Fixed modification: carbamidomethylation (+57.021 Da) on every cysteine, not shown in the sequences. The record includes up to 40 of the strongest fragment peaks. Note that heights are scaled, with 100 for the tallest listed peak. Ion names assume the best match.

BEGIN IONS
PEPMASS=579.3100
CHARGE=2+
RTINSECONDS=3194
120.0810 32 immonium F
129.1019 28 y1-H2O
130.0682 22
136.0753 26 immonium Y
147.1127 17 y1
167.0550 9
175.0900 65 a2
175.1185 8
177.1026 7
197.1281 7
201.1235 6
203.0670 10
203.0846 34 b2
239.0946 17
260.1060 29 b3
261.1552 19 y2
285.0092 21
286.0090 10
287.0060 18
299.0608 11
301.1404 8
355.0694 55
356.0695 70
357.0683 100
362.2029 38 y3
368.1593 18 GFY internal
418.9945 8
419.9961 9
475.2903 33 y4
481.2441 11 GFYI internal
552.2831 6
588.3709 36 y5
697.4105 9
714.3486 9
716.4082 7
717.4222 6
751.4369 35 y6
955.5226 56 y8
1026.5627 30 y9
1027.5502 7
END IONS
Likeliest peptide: MAGFYIITNK
Estimated confidence: fairly high
PTMs: none
Calculated mass: 1156.5951 Da
Precursor mass error: +9.0 ppm
Share of listed intensity explained: 53%
Backbone bonds with an ion: 9 of 9
Protein match: Structural maintenance of chromosomes protein 4 (SMC4, Q9NTJ3)
Position in protein: 1136-1145
Protein's organism: Homo sapiens
Residues whose order the peaks leave open: none

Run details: Sample species: Homo sapiens. How were the ions fragmented? By HCD.